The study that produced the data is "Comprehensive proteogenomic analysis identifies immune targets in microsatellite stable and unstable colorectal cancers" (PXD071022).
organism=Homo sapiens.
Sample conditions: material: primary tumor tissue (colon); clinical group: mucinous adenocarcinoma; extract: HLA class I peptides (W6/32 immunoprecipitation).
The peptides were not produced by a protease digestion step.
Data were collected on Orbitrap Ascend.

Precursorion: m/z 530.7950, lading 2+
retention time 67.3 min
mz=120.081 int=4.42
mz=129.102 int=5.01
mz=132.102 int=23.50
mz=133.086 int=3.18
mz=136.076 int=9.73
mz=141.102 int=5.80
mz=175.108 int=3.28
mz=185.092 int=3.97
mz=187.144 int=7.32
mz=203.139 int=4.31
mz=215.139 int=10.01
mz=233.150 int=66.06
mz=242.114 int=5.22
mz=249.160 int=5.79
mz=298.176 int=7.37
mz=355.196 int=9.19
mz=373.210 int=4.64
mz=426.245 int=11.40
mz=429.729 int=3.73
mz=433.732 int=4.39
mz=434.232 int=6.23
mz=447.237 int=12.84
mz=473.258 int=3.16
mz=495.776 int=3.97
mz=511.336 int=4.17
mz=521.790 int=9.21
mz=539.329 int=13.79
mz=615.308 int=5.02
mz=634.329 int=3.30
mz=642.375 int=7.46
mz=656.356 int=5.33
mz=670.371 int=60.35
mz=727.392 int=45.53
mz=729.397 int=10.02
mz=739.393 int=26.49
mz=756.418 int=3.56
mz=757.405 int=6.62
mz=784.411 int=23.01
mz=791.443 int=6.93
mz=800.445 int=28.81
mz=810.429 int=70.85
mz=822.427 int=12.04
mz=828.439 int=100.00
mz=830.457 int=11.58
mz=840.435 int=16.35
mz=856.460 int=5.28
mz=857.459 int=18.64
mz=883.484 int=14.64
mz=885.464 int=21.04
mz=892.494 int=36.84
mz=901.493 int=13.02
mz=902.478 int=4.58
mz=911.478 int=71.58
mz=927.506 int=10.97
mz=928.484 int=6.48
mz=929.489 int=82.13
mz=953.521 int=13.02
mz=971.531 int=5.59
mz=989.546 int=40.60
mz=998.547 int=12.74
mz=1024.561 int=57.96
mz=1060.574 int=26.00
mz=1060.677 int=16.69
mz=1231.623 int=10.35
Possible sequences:
#1 APTRLM(ox)KDL | almost certain
Modifications: oxidation on M6; Elemental formula: C45H81N13O14S; Monoisotopic mass: 1059.5747 Da; Precursor error: +0.7 ppm; Matched intensity: 28%; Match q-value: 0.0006; Protein match: ATPase WRNIP1 (WRNIP1, Q96S55); Residues the ladder does not order: M6-D8
Fragment matches: y1 = 132.102, y6 = 791.443, y7 = 892.494, y8 = 989.546, b4 = 426.245, b5 = 539.329, b8 = 929.489, y8-H2O = 971.531, b8-H2O = 911.478, a2 = 141.102, a5 = 511.336, a8 = 901.493, p-H2O++ = 521.790